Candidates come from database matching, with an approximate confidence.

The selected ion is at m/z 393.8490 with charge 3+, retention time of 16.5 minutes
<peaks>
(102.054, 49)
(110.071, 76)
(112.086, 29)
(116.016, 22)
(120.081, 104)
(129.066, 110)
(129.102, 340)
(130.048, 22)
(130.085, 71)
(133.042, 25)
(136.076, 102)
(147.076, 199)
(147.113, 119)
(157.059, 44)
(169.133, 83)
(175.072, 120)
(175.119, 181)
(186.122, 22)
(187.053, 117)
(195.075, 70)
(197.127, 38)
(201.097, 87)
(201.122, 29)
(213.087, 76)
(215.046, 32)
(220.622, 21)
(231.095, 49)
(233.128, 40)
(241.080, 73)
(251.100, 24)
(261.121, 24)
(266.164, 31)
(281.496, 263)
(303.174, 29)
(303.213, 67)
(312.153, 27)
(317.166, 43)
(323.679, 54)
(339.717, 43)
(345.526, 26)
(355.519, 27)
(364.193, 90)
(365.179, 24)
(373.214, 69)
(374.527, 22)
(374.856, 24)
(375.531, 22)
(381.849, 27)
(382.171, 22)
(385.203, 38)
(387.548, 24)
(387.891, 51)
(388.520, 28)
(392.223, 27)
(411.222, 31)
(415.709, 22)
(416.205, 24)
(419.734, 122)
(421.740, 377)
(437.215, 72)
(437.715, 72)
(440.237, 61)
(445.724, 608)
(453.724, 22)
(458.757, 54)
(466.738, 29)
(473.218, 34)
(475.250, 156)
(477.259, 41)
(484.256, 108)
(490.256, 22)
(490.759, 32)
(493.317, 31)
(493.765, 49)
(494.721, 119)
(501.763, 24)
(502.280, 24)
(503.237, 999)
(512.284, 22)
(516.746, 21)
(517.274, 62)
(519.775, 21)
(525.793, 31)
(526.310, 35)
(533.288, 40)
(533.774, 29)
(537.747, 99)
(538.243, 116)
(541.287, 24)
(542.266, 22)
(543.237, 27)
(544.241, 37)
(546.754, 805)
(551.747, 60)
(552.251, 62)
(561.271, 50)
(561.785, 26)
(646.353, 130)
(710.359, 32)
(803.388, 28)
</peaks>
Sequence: SSDYMRHQR
Confidence: very high, 99%
Mods: none
Formula: C47H74N18O16S
Precursor error: +0.1 ppm
Precursor neutral mass: 1178.525 Da
Stretches of unproven order: M5-R6
Fragment matches: H immonium (110.071), R-17 immonium (112.086), Y immonium (136.076), a2 (147.076), b2-18 (157.059), b2 (175.072), y1 (175.119), y3^2+ (220.622), y2 (303.174), y5^2+ (364.193), y6-17^2+ (437.215), y6-17^2+ 13C (437.715), y3 (440.237), y6^2+ (445.724), y7-17^2+ (494.721), y7^2+ (503.237), y8-18^2+ (537.747), y8-17^2+ (538.243), y8^2+ (546.754)

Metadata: The sample: run type: standard. Fragmented by HCD. The sample consists of synthetic peptides.